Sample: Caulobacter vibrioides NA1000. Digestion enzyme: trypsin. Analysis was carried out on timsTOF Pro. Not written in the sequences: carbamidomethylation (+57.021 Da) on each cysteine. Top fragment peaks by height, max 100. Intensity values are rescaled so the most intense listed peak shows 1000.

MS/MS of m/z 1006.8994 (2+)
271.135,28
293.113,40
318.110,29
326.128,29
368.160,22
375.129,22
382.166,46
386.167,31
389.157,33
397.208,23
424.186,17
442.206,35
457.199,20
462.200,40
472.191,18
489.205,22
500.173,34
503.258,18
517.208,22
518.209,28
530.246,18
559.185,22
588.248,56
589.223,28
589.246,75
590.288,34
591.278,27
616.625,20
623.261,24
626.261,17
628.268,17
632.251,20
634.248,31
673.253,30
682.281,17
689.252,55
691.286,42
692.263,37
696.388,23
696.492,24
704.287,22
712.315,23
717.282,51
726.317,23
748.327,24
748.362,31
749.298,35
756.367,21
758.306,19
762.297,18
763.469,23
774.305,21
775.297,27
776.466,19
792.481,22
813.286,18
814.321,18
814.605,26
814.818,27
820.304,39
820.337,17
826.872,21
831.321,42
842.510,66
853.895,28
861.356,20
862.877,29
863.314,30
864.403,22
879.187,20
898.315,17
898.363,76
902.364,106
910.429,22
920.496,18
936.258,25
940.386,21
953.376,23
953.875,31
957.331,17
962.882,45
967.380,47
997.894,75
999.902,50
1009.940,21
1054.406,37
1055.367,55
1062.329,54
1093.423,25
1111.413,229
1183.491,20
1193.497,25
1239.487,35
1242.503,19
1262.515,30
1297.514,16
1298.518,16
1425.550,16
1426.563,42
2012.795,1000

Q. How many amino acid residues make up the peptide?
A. The peptide has 20 residues.

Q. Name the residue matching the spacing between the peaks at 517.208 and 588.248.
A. The gap equals 71.040 and corresponds to alanine (A), which has a residue mass of 71.037.

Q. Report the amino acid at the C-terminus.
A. That is alanine (A).

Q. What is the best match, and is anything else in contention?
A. AAQDMAEGGAGSFEGDHYEA
Probability: 99%

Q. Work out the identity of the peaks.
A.
ion	m/z
internal DMA	318.11
b4-H2O	368.16
y3	382.17
b4	386.17
b5-NH3	500.17
b5	517.21
b6	588.25
y5	634.25
y6-H2O	673.25
y14-H2O++	704.29
b7	717.28
b8	774.31
y16++	814.32
y16++ M+1	814.82
y7	820.30
b9	831.32
b10	902.36
b19-H2O++	953.38
b19-NH3++	953.88
y19-NH3++	962.88
y8	967.38
precursor-H2O++	997.89
y9	1054.41
y10-H2O	1093.42
y10	1111.41
b13	1193.50
y12	1239.49
y14	1425.55
precursor	2012.80

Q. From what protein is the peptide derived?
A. Large ribosomal subunit protein bL9 (rplI, B8GVN4), residues 175 to 194.

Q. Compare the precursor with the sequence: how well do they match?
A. By calculation the m/z is 1006.9000, which means an error of -0.6 ppm.

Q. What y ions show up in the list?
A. y3, y5, y7, y8, y9, y10, y12, y14 and y16.

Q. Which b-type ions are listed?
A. b4, b5, b6, b7, b8, b9, b10 and b13.